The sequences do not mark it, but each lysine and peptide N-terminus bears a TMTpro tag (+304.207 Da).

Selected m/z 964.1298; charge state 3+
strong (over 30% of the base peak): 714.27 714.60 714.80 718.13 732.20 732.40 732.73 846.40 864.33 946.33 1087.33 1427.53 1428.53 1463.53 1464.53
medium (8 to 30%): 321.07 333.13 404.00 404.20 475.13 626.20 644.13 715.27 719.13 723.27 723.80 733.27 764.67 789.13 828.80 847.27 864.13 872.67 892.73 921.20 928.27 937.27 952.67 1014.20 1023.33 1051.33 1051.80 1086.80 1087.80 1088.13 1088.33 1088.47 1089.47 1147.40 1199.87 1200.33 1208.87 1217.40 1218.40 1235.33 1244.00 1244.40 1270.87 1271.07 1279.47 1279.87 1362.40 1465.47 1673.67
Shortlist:
- NEGQLN(deam)GETNTPIEGNQAGDAAASAR (prob. 0.80)
- NEGQLNGETN(deam)TPIEGNQAGDAAASAR (prob. 0.10)
Protein: Protein SON (SON, P18583)
Residues: 29-54
Taxon: Homo sapiens
Observed mass: 2889.368 Da
Assignments (first sequence):
333.13	y3
404.20	y4
475.13	y5
644.13	y7-NH3
714.27	y15++
718.13	y8
719.13	y8 isotope
732.20	b11++
764.67	y16++
789.13	y9
846.40	b5
847.27	b5 isotope
872.67	y18++
937.27	y19++
1023.33	y21++
1051.80	b17++
1087.33	b18++
1088.33	y12
1147.40	b8
1200.33	y13-NH3
1208.87	b21++
1217.40	y13
1218.40	y13 isotope
1244.40	b22++
1279.87	b23++
1362.40	b10
1427.53	y15
1428.53	y15 isotope
1463.53	b11
1464.53	b11 isotope
1673.67	b13

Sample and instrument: Source species: Homo sapiens. Conditions of this sample: material: pluripotent stem cell chromatin; extract: anti-PCGF3+5 chromatin immunoprecipitation (RIME). The digesting enzyme was trypsin. MS/MS on Orbitrap Fusion Lumos, fragmentation by CID. MS2 resolution: low (0.5 m/z tolerance).